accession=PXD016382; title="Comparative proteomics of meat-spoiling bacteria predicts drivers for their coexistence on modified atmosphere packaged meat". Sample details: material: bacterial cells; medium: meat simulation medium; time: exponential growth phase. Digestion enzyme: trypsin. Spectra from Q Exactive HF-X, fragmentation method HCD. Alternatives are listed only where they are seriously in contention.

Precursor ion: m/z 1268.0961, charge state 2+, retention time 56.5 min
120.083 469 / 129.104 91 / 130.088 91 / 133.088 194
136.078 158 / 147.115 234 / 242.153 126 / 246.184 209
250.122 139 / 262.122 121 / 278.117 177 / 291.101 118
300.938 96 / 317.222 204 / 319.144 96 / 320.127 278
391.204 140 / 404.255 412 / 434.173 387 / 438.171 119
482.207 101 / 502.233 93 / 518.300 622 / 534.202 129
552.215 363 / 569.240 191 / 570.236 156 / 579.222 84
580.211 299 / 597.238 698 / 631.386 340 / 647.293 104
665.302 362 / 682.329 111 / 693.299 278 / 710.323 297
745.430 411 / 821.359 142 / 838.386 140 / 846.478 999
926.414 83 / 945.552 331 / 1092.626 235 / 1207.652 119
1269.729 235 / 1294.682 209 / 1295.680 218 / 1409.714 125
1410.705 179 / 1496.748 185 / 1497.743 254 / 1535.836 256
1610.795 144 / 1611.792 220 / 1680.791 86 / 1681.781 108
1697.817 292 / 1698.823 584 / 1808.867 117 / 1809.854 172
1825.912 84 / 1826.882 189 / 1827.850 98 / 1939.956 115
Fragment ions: 147.115 (y1) | 246.184 (y2) | 317.222 (y3) | 404.255 (y4) | 518.300 (y5) | 631.386 (y6) | 745.430 (y7) | 846.478 (y8) | 945.552 (y9) | 1092.626 (y10) | 1207.652 (y11) | 1294.682 (y12) | 1409.714 (y13) | 1496.748 (y14) | 1610.795 (y15) | 1697.817 (y16) | 320.127 (b3) | 434.173 (b4) | 597.238 (b5) | 710.323 (b6) | 838.386 (b7) | 129.104 (y1-H2O) | 130.088 (y1-NH3) | 1680.791 (y16-NH3) | 1808.867 (y17-NH3) | 579.222 (b5-H2O) | 580.211 (b5-NH3) | 693.299 (b6-NH3) | 821.359 (b7-NH3) | 569.240 (a5) | 682.329 (a6) | 242.153 (int. LQ) | 250.122 (int. NY-CO) | 262.122 (int. FN) | 278.117 (int. NY) | 319.144 (int. GFN) | 391.204 (int. NYL) | 482.207 (int. GFNY) | 120.083 (imm F) | 136.078 (imm Y) | 1295.680 (y12+i) | 1497.743 (y14+i) | 1611.792 (y15+i) | 1681.781 (y16-NH3+i) | 1698.823 (y16+i)
Possible peptides:
1. DGFNYLQSNSDSDFVTNLNSAVK [90%]
Modifications: none | Chemical formula: C109H163N29O41 | Theoretical neutral mass: 2534.1561 Da | Explained intensity: 78% | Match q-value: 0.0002 | Order not shown by the fragments: D1-F3